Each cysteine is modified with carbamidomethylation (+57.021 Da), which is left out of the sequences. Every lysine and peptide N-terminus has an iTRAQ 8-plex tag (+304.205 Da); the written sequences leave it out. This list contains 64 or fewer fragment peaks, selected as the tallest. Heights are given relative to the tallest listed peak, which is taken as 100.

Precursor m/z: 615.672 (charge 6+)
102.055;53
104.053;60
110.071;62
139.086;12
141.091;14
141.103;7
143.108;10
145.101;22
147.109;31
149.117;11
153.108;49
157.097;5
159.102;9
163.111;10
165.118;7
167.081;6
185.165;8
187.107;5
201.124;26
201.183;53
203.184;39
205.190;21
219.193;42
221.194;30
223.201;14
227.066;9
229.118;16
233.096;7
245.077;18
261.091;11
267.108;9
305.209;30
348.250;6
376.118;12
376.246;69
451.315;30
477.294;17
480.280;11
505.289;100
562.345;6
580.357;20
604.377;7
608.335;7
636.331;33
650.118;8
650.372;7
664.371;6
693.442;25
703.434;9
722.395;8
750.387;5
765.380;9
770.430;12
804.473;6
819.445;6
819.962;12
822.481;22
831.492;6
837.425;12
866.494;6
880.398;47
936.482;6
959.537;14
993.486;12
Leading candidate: AEMEDLVSSKDDVGKNVHELEK (99%)
PTMs: only the fixed ones
Elemental formula: C131[13C]28H266N40[15N]4O52S
Calculated monoisotopic mass: 3688.0064 Da
Share of listed intensity explained: 63%
Protein: Myosin-11 (MYH11, A0A452E5B5)
Location: 1511-1532
Precursor neutral mass: 3687.988 Da
Peak identities:
* 451.315 = y1
* 580.357 = y2
* 693.442 = y3
* 822.481 = y4
* 959.537 = y5
* 480.280 = y5(2+)
* 831.492 = y9(2+)
* 664.371 = y12(3+)
* 866.494 = y15(3+)
* 376.246 = b1
* 505.289 = b2
* 636.331 = b3
* 765.380 = b4
* 880.398 = b5
* 993.486 = b6
* 562.345 = y2-H2O
* 804.473 = y4-H2O
* 348.250 = a1
* 477.294 = a2
* 608.335 = a3
* 157.097 = int VG
* 187.107 = int VS
* 201.124 = int DL-CO
* 227.066 = int ED-H2O
* 229.118 = int DL
* 233.096 = int EM-CO
* 245.077 = int ED
* 261.091 = int EM
* 267.108 = int HE
* 376.118 = int MED
* 703.434 = int VGKN
* 722.395 = int SSKD
* 750.387 = int SKDD
* 102.055 = E immonium
* 104.053 = M immonium
* 110.071 = H immonium
* 305.209 = intact tag

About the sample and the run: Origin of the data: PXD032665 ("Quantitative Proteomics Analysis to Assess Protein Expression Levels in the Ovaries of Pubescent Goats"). The analysed material came from Capra hircus. Conditions of this sample: strain: Anhui white goat; material: ovary; itraq mix: prepubertal and pubertal ovaries. Protease for the digest: trypsin. Acquired on Q Exactive HF.